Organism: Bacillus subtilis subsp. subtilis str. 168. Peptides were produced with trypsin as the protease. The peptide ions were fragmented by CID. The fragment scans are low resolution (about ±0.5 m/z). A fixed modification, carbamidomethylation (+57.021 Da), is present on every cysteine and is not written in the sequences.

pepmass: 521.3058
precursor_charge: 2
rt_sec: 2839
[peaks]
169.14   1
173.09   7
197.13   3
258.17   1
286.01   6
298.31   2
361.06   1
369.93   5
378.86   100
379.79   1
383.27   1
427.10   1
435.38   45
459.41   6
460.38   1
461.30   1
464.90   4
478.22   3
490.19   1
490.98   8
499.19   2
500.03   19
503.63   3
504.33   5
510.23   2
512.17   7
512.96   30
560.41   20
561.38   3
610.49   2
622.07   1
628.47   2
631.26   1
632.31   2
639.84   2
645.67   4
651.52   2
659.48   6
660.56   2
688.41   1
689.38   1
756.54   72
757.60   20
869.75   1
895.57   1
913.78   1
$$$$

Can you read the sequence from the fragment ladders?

Since the precursor at m/z 521.3058 has charge 2+, its neutral mass is 1040.597 Da.

For the y series, read from the C-terminus and start from water plus a proton (19.018):
y ion 459.41: +440.39 = an unassigned stretch
y ion 560.41: +101.00 = T
y ion 659.48: +99.07 = V
y ion 756.54: +97.06 = P
Intact peptide (MH+) less the final y ion: 285.06 = maybe E + R, or V + W; order not shown

Stepping through the b ions from the N-terminus, beginning from a proton (1.007):
b ion 173.09: +172.08 = maybe A + T, or D + G; order not shown
b ion 895.57: +722.48 = an unassigned stretch
How far from the last b ion to MH+ minus water? 128.02 = K/Q

b 173.09 plus y 756.54 differs from the neutral mass plus two protons by 112.98 = L/I
b 895.57 plus y 459.41 differs from the neutral mass plus two protons by 312.37 = tentatively R + R

Result: <gap 172.08>LPVT<gap 312.37>(K/Q), incomplete where a mass is shown. L = Leu or Ile.

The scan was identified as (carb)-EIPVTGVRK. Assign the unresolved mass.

172.08 = (carb)-E (calculated 172.048)
312.37 = GVR (calculated 312.191)
Its calculated mass is 1040.598 Da, and the precursor gives 1040.597.

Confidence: 85%
Annotation: 173.09 (b1), 369.93 (y7-18^2+), 378.86 (y7^2+), 435.38 (y8^2+), 459.41 (y4), 460.38 (y4 isotope), 560.41 (y5), 561.38 (y5 isotope), 659.48 (y6), 660.56 (y6 isotope), 756.54 (y7), 757.60 (y7 isotope), 895.57 (b8)